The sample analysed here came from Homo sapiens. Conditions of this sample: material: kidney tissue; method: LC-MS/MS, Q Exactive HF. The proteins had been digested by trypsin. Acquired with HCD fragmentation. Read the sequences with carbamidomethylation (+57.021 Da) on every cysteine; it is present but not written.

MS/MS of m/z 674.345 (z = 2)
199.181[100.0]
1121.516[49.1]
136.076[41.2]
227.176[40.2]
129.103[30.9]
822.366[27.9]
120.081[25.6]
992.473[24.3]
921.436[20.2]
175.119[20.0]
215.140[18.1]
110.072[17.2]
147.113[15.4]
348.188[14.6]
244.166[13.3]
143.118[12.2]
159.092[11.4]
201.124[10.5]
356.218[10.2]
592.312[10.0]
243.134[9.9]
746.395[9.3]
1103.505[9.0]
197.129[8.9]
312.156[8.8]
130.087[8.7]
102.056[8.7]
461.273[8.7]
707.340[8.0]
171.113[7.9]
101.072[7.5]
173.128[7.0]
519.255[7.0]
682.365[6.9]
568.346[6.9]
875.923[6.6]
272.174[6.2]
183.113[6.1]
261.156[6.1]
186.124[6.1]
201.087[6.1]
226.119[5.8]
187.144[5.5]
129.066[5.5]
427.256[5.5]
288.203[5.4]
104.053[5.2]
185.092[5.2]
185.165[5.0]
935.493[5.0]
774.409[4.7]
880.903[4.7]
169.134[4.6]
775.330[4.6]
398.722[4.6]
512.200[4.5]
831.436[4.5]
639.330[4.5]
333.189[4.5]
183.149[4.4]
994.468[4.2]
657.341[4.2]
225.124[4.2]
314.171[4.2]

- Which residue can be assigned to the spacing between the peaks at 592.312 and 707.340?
  The residue mass of asparagine (N) with deamidation is 115.027, which matches the gap of 115.028.

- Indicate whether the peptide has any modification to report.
  The answer is yes: deamidation on N7.

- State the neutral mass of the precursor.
  Result 1346.675 Da; calc: (m/z − 1.00728) × 2.

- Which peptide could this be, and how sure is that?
  1. LIEAVDN[Deamidated]MLSNK, very high

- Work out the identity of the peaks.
  147.11: y1, 261.16: y2, 348.19: y3, 461.27: y4, 592.31: y5, 707.34: y6, 822.37: y7, 921.44: y8, 992.47: y9, 1121.52: y10, 227.18: b2, 356.22: b3, 427.26: b4, 129.10: y1-H2O, 130.09: y1-NH3, 1103.51: y10-H2O, 199.18: a2, 143.12: internal AV-CO, 171.11: internal AV, 173.13: internal LS-CO, 183.11: internal LS-H2O, 201.09: internal EA, 201.12: internal LS, 215.14: internal IE-CO, 225.12: internal IE-H2O, 243.13: internal IE, 314.17: internal IEA, 102.06: imm. E, 104.05: imm. M

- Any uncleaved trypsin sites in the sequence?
  None were missed.